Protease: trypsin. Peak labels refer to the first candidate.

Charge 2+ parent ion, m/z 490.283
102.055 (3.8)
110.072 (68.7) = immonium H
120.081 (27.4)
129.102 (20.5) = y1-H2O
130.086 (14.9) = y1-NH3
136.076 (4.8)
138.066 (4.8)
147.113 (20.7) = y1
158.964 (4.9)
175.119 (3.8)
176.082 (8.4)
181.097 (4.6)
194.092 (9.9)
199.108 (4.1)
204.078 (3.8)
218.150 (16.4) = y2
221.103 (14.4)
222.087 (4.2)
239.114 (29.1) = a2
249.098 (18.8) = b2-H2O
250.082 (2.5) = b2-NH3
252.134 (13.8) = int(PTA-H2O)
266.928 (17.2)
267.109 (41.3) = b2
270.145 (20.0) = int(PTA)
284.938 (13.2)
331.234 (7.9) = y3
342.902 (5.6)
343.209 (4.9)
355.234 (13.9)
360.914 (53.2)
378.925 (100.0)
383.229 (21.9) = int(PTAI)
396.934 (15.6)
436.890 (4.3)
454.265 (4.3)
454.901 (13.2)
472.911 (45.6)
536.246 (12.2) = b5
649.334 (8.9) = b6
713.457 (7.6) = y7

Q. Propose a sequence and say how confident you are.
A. HQ(+0.98)PTAIIAK
Confidence in the match: 99%
Other contenders: none

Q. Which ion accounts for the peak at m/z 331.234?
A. Assignment for m/z 331.234: y3, i.e. the last 3 residues (IAK), charge 1+.

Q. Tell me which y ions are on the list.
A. y1, y2, y3 and y7.

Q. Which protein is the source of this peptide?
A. Transketolase (Tkt, P50137), residues 233 to 241.

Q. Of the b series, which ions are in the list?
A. b2, b5 and b6.